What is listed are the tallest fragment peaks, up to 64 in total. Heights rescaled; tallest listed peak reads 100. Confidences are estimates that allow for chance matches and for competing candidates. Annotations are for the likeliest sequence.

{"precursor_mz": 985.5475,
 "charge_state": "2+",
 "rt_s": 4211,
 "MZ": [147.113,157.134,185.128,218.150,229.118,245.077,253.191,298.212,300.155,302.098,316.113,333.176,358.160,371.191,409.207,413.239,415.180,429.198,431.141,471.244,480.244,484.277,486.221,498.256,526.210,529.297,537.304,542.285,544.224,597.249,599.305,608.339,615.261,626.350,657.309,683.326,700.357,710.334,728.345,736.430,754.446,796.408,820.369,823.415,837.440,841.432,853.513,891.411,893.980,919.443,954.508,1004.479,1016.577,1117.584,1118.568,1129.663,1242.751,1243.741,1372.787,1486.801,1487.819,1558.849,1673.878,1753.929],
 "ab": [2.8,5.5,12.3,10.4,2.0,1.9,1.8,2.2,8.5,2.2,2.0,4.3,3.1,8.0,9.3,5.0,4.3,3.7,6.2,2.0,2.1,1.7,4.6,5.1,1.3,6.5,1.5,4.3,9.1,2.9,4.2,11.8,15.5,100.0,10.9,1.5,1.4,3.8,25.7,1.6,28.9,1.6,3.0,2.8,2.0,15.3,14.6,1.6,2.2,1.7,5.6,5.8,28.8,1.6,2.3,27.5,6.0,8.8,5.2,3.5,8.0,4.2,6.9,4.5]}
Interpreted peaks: 147.113: y1, 218.150: y2, 333.176: y3, 529.297: y5, 626.350: y6, 754.446: y7, 853.513: y8, 1016.577: y9, 1129.663: y10, 1242.751: y11, 1486.801: y13, 185.128: b2, 298.212: b3, 413.239: b4, 484.277: b5, 599.305: b6, 728.345: b7, 841.432: b8, 954.508: b9, 1117.584: b10, 608.339: y6-H2O, 736.430: y7-H2O, 710.334: b7-H2O, 823.415: b8-H2O, 157.134: a2, 229.118: int(ID), 245.077: int(DE), 300.155: int(AID), 302.098: int(DAD), 316.113: int(ADE), 358.160: int(DEI), 371.191: int(AIDA), 409.207: int(PPVD), 415.180: int(IDAD), 429.198: int(ADEI), 431.141: int(DADE), 471.244: int(DEIL), 480.244: int(PPVDA)
Call: IAIDADEILYVKPPVDAK
How sure: high
Mass error: +1.7 ppm | Protein's organism: Sordaria macrospora | Observed mass: 1969.080 Da | Residues the ladder does not order: I1-A2, P14-V15

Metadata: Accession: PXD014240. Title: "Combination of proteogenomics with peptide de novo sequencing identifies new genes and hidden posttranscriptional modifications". The sample analysed here came from Sordaria macrospora. The sample: strain: R19027 (wild type); genotype: wild type; genome: PRJNA391581; material: mycelium; time: 7 days; medium: BMM liquid medium; method: trypsin digestion, pH 8. Cleaved with trypsin.